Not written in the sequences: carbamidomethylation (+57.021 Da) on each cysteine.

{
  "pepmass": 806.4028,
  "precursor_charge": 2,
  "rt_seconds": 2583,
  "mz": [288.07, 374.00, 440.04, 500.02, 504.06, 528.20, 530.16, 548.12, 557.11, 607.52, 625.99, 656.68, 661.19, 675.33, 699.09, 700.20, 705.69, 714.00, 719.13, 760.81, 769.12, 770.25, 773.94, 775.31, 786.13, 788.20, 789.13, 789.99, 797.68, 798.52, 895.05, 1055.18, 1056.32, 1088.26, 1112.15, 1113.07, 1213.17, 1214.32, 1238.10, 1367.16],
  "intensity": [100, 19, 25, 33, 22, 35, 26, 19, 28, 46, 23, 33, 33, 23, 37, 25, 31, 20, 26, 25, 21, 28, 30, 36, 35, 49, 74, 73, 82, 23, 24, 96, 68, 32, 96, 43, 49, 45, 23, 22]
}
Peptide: AIDVTGPN(+0.98)GSPIQDAR
Match confidence: very likely, 95%
Calculated monoisotopic mass: 1610.7900 Da
Precursor error: +0.6 ppm
Cleavages seen: 8 of 15
Identified fragments: 500.02 is b5, 528.20 is y10^2, 557.11 is b6, 607.52 is y12^2, 625.99 is a7, 656.68 is y13^2, 699.09 is y6, 714.00 is y14^2, 769.12 is b8, 786.13 is y7, 895.05 is b10-H2O, 1055.18 is y10, 1056.32 is y10 13C, 1112.15 is y11, 1113.07 is y11 13C, 1213.17 is y12, 1214.32 is y12 13C

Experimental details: The digest was prepared with trypsin. Fragmented by CID. The fragment scans are low resolution (about ±0.5 m/z).